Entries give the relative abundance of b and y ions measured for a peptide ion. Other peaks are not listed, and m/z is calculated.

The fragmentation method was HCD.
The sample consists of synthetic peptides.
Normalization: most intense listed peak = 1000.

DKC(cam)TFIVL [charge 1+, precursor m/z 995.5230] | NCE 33
* 231.170[74] "y2"
* 244.129[454] "b2"
* 344.254[20] "y3"
* 404.160[701] "b3"
* 505.208[560] "b4"
* 652.276[1000] "b5"
* 765.360[928] "b6"
* 864.428[465] "b7"

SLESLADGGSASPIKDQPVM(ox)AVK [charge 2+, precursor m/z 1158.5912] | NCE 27
* 147.113[84] "y1"
* 201.123[140] "b2"
* 246.181[94] "y2"
* 317.218[232] "y3"
* 330.166[128] "b3"
* 417.198[159] "b4"
* 464.254[264] "y4"
* 530.282[196] "b5"
* 601.319[111] "b6"
* 660.375[478] "y6"
* 716.346[363] "b7"
* 772.411[94] "y15(2+)"
* 773.368[107] "b8"
* 788.433[381] "y7"
* 800.922[1000] "y16(2+)"
* 830.389[120] "b9"
* 858.435[142] "y17(2+)"
* 893.954[143] "y18(2+)"
* 903.460[231] "y8"
* 917.421[203] "b10"
* 950.496[184] "y19(2+)"
* 988.458[116] "b11"
* 994.012[396] "y20(2+)"
* 1031.555[238] "y9"
* 1036.004[179] "b21(2+)"
* 1075.490[266] "b12"
* 1085.538[225] "b22(2+)"
* 1241.692[729] "y11"
* 1285.627[102] "b14"
* 1328.724[339] "y12"
* 1528.749[541] "b16"
* 1600.836[238] "y16"
* 1656.807[219] "b17"
* 1715.863[164] "y17"
* 1786.900[184] "y18"

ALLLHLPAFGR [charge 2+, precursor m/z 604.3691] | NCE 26
* 175.119[47] "y1"
* 185.128[165] "b2"
* 232.140[44] "y2"
* 298.213[484] "b3"
* 399.224[378] "y7(2+)"
* 411.297[103] "b4"
* 455.767[304] "y8(2+)"
* 512.309[375] "y9(2+)"
* 547.299[1000] "y5"
* 548.355[229] "b5"
* 568.851[64] "y10(2+)"
* 660.383[535] "y6"
* 661.440[448] "b6"
* 797.442[729] "y7"
* 910.526[160] "y8"
* 976.598[42] "b9"
* 1023.610[83] "y9"

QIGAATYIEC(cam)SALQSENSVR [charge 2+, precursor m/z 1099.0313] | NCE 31
* 175.119[321] "y1"
* 242.150[258] "b2"
* 274.187[52] "y2"
* 299.171[200] "b3"
* 361.219[95] "y3"
* 370.208[164] "b4"
* 441.246[116] "b5"
* 475.262[246] "y4"
* 542.293[86] "b6"
* 604.305[171] "y5"
* 691.337[555] "y6"
* 705.357[89] "b7"
* 819.396[488] "y7"
* 932.480[465] "y8"
* 1003.517[240] "y9"
* 1090.549[970] "y10"
* 1250.579[649] "y11"
* 1379.622[1000] "y12"
* 1492.706[636] "y13"
* 1655.769[351] "y14"
* 1756.817[335] "y15"
* 1827.854[152] "y16"
* 1955.913[149] "y18"

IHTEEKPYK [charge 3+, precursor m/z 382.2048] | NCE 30
* 147.113[657] "y1"
* 204.118[271] "y3(2+)"
* 251.150[220] "b2"
* 268.166[66] "y4(2+)"
* 310.176[338] "y2"
* 352.198[53] "b3"
* 407.229[1000] "y3"
* 418.219[82] "b7(2+)"
* 481.241[83] "b4"
* 535.324[92] "y4"
* 610.283[86] "b5"
* 664.366[59] "y5"

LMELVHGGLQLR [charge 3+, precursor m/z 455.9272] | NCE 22
* 175.119[8] "y1"
* 245.132[98] "b2"
* 362.197[11] "b6(2+)"
* 374.174[28] "b3"
* 390.727[91] "y7(2+)"
* 416.262[8] "y3"
* 440.262[87] "y8(2+)"
* 496.804[74] "y9(2+)"
* 561.325[1000] "y10(2+)"
* 586.367[11] "y5"
* 626.845[688] "y11(2+)"
* 643.389[85] "y6"
* 780.448[44] "y7"
* 879.516[12] "y8"

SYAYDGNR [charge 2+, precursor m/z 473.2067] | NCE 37
* 175.119[545] "y1"
* 251.103[511] "b2"
* 346.183[942] "y3"
* 461.210[277] "y4"
* 624.274[446] "y5"
* 695.311[1000] "y6"

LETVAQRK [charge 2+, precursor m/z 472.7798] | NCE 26
* 147.113[55] "y1"
* 243.134[582] "b2"
* 344.182[153] "b3"
* 351.716[629] "y6(2+)"
* 416.238[225] "y7(2+)"
* 431.272[132] "y3"
* 502.310[514] "y4"
* 601.378[233] "y5"
* 702.426[1000] "y6"
* 798.447[43] "b7"
* 831.468[167] "y7"

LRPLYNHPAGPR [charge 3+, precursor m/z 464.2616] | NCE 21
* 175.119[13] "y1"
* 249.145[609] "y5(2+)"
* 270.192[45] "b2"
* 317.675[84] "y6(2+)"
* 329.193[40] "y3"
* 374.696[19] "y7(2+)"
* 379.221[24] "b6(2+)"
* 400.230[86] "y4"
* 447.751[811] "b7(2+)"
* 456.228[19] "y8(2+)"
* 480.329[20] "b4"
* 496.277[21] "b8(2+)"
* 497.283[1000] "y5"
* 531.796[32] "b9(2+)"
* 560.307[24] "b10(2+)"
* 561.296[171] "y10(2+)"
* 634.342[23] "y6"
* 643.393[35] "b5"
* 757.436[254] "b6"
* 894.494[195] "b7"

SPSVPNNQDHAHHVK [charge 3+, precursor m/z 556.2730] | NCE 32
* 147.113[34] "y1"
* 185.092[156] "b2"
* 246.181[47] "y2"
* 272.124[83] "b3"
* 364.701[32] "y6(2+)"
* 371.193[37] "b4"
* 383.240[43] "y3"
* 520.299[27] "y4"
* 543.265[27] "y9(2+)"
* 591.336[23] "y5"
* 600.287[56] "y10(2+)"
* 648.813[1000] "y11(2+)"
* 698.347[79] "y12(2+)"
* 728.395[53] "y6"
* 741.863[122] "y13(2+)"
* 790.390[18] "y14(2+)"
* 843.422[26] "y7"
* 1085.524[21] "y9"
* 1296.619[20] "y11"